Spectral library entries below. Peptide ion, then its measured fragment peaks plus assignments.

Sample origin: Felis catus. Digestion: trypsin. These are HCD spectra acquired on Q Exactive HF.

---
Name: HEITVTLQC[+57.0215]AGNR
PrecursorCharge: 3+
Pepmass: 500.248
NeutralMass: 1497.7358
m_z: [70.066, 72.081, 74.061, 84.045, 84.081, 86.097, 87.055, 101.071, 102.055, 104.053, 110.071, 115.087, 120.080, 124.150, 124.855, 129.102, 130.086, 132.081, 136.075, 147.112, 159.077, 159.092, 170.059, 171.112, 175.118, 208.981, 209.009, 209.028, 251.148, 258.145, 267.106, 276.156, 277.474, 346.182, 375.221, 380.191, 417.220, 437.222, 446.257, 463.225, 481.240, 577.238, 580.310, 663.337, 705.301, 815.470, 999.389]
y: [43, 61, 15, 64, 32, 100, 8, 34, 10, 18, 78, 10, 56, 8, 9, 58, 11, 9, 40, 18, 10, 37, 39, 15, 37, 16, 17, 12, 18, 27, 13, 9, 8, 10, 10, 10, 28, 10, 16, 11, 14, 23, 14, 17, 11, 12, 9]
ion: [null, "imm(V)", "imm(T)", "imm(E-H2O)", null, "imm(L/I)", "imm(N)", "imm(Q)", "imm(E)", null, "imm(H)", null, null, null, null, null, null, null, null, null, null, null, null, null, "y1+", null, null, null, null, null, "b2+", null, null, "y3+", null, "b3+", "y4+", null, null, "b4-H2O+", "b4+", null, "b5+", "b6-H2O+", "y6+", null, null]
P(correct): 0.99